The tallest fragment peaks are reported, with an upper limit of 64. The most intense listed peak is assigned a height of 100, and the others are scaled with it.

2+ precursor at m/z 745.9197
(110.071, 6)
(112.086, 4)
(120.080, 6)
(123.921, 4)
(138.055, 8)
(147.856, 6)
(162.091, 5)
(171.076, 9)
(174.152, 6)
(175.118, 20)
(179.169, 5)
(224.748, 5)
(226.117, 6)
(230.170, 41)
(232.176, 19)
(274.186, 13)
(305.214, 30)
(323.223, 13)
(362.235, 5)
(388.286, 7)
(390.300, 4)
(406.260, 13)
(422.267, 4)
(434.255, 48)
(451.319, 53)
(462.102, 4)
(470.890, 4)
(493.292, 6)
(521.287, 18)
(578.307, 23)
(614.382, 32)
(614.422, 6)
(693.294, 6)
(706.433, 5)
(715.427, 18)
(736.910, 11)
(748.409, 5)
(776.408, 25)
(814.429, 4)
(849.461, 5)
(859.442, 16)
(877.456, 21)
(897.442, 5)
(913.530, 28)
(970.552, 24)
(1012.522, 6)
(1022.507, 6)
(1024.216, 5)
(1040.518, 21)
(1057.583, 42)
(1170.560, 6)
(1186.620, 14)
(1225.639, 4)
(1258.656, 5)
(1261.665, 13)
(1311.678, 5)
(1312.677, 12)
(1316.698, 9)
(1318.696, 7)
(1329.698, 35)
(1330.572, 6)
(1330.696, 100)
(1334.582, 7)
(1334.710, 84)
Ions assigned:
451.319	y1 +K(tmtpro)
614.382	y2 +Y
715.427	y3 +T
913.530	y5 +PT
970.552	y6 +G
1057.583	y7 +S
434.255	b1 +(tmtpro)-E
521.287	b2 +S
578.307	b3 +G
776.408	b5 +PT
877.456	b6 +T
1040.518	b7 +Y
859.442	b6-H2O
1022.507	b7-H2O
406.260	a1
493.292	a2
748.409	a5
849.461	a6
1012.522	a7
736.910	prec-H2O++
305.214	whole tag
Peptide: (tmtpro)-ESGPTTYK(tmtpro)
Probability: 99%
Alternative assignments: none close
Monoisotopic mass: 1489.8274 Da; Cleavages seen: 6 of 7

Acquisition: The biological source of the sample is Homo sapiens. Protease used: trypsin. MS/MS on Orbitrap Exploris 480, fragmentation by HCD.